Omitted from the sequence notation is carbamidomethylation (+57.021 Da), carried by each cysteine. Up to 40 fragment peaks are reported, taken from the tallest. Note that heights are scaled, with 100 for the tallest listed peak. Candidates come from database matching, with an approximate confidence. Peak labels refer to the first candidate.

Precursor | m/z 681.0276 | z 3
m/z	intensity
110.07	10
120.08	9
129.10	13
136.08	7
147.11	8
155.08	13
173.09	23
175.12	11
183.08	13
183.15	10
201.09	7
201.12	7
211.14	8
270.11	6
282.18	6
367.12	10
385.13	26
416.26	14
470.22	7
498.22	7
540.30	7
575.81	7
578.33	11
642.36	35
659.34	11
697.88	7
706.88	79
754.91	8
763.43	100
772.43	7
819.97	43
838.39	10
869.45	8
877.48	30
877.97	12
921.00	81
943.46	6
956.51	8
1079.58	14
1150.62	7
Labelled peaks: 175.12 = y1; 416.26 = y3; 772.43 = y6; 578.33 = y9^2+; 642.36 = y10^2+; 706.88 = y11^2+; 763.43 = y12^2+; 819.97 = y13^2+; 877.48 = y14^2+; 921.00 = y15^2+; 956.51 = y16^2+; 201.09 = b2; 697.88 = y11-H2O^2+; 754.91 = y12-NH3^2+; 183.08 = b2-H2O; 270.11 = b3-H2O; 385.13 = b4-H2O; 498.22 = b5-H2O; 173.09 = a2
Proposed sequence: EASDLLEQNRLLQDQLR
Assignment confidence: 0.99
Could also be: none in contention
PTMs: none
Formula: C85H145N27O31
Mass error: +0.5 ppm
Matched intensity: 73%
Backbone bonds with an ion: 11 of 16
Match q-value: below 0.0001
Measured neutral mass: 2040.061 Da

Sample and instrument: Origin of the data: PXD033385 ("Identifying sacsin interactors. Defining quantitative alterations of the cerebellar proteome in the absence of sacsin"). The study covers Homo sapiens and Mus musculus. Sample details: strain: C57BL/6; material: cerebellum; genotype: Sacs knockout; extract: whole tissue lysate (8 M urea); method: Orbitrap Exploris 480. Cleavage enzyme: trypsin. Note that fragmentation was by HCD.